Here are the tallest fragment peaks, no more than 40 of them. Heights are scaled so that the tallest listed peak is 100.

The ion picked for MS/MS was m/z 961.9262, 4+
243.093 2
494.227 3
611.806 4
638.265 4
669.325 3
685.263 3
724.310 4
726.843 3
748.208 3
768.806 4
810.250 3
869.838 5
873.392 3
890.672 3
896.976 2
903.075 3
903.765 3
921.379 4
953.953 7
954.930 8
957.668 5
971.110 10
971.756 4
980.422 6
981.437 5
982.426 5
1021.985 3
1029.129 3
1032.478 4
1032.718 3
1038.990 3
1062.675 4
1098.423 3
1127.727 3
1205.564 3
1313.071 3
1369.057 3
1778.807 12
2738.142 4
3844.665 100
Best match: C[Carbamidomethyl]QPGYRGDGFHC[Carbamidomethyl]TSDTVPEDSISGLKPC[Carbamidomethyl]EYQQR
Match confidence: fairly high
Not ruled out: none found
Elemental formula: C160H242N48O57S3; Precursor error: +2.1 ppm; Matched intensity: 64%; Neutral mass: 3843.676 Da; Residues the ladder does not order: C1-Q2, P3-D8, G9-F10, S14-D15, P18-L25, P27-R33
Ion assignments: precursor (3844.665); y31++ (1778.807); y25+++ (971.110); y16++ (953.953); y7 (980.422); b15++ (869.838); precursor-NH3++++ (957.668); b11++ (638.265); b13++ (768.806); y21++ (1205.564); y17+++ (669.325); b25++ (1369.057); y23+++ (903.075)

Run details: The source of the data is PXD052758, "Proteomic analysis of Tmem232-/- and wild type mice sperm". Sampled organism(s): Mus musculus. Sample conditions: material: sperm from caudal epididymis; time: 8 weeks old; multiplexed genotypes: Tmem232 knockout and wild type. The enzyme used for digestion was trypsin. Acquisition was done on timsTOF Pro. These are deconvoluted peaks, so an ion of higher charge, the precursor included, can appear at its 1+ m/z.